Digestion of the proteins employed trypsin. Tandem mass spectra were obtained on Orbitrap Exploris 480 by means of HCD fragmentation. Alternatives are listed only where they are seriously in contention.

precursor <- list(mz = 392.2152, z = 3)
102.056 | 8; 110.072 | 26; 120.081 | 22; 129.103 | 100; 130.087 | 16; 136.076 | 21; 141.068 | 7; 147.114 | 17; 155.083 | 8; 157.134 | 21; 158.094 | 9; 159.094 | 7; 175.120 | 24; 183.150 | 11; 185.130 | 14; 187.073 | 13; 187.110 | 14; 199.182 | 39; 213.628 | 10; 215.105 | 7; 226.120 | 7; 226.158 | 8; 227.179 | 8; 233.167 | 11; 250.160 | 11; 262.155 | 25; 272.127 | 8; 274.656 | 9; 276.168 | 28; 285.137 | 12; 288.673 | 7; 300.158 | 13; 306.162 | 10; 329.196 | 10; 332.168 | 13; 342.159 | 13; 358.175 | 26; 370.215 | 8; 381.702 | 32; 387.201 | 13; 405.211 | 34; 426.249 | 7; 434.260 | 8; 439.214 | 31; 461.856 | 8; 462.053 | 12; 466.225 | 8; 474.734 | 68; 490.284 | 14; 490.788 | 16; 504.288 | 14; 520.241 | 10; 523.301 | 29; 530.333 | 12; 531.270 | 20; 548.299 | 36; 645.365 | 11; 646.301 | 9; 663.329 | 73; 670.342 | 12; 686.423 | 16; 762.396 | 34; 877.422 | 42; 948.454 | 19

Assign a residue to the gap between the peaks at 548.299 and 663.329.
The separation is 115.030, consistent with aspartate (D) at residue mass 115.027.

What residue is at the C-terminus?
Arginine, i.e. R.

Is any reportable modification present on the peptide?
No.

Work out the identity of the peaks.
y1	175.120
y2	306.162
y3	434.260
y4	548.299
y4++	274.656
y5	663.329
y5++	332.168
y6	762.396
y6++	381.702
y7	877.422
y7++	439.214
y8	948.454
y8++	474.734
y9++	531.270
b2	227.179
y1-NH3	158.094
y5-NH3	646.301
y8-NH3++	466.225
a2	199.182
int(LA-CO)	157.134
int(LA)	185.130
int(AD)	187.073
int(DV-CO)	187.110
int(DV)	215.105
int(LAD)	300.158
int(DNK)	358.175

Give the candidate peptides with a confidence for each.
ILADVDNKMR (confident)